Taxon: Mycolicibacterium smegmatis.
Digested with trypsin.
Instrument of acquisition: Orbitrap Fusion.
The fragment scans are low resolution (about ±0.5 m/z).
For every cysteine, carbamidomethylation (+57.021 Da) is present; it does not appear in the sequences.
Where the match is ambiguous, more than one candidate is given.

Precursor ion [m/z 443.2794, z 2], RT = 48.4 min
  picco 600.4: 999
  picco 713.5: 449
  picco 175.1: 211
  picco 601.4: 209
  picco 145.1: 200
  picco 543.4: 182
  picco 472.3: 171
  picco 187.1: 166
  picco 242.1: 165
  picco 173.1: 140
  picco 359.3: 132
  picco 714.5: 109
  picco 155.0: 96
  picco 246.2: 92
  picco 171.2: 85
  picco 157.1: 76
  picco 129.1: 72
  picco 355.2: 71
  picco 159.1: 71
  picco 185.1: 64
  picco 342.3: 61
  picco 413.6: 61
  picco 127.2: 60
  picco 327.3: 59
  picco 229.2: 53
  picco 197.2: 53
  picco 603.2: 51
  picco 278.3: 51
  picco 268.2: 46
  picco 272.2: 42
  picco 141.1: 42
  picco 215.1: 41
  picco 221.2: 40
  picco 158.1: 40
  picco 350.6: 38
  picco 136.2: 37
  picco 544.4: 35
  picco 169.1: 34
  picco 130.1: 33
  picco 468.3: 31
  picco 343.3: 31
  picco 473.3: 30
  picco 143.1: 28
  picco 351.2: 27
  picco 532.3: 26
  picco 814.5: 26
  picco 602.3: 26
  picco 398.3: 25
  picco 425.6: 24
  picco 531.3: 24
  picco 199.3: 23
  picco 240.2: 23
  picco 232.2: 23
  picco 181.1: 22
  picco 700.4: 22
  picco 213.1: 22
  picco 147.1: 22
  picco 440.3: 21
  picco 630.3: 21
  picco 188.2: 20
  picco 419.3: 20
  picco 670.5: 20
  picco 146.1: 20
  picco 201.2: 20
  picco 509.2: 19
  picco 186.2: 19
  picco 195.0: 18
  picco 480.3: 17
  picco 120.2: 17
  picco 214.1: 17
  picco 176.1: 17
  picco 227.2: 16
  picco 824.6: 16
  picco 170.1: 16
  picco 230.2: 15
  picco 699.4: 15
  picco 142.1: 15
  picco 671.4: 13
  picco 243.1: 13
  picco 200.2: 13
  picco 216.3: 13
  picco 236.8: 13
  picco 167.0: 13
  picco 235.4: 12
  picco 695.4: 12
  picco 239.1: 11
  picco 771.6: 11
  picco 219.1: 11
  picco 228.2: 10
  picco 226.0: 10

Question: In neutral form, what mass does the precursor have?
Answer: Mass (neutral) 884.544 Da, computed as (m/z − 1.00728) × 2.

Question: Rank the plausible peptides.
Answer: ATLGALIAR, probability 99%

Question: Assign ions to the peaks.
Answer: 600.4 (y6) | 713.5 (y7) | 175.1 (y1) | 601.4 (y6 iso1) | 145.1 (a2) | 543.4 (y5) | 472.3 (y4) | 173.1 (b2) | 359.3 (y3) | 714.5 (y7 iso1) | 155.0 (b2-H2O) | 246.2 (y2) | 157.1 (y1-H2O) | 342.3 (y3-NH3) | 229.2 (y2-NH3) | 268.2 (b3-H2O) | 544.4 (y5 iso1) | 343.3 (b4) | 473.3 (y4 iso1) | 814.5 (y8)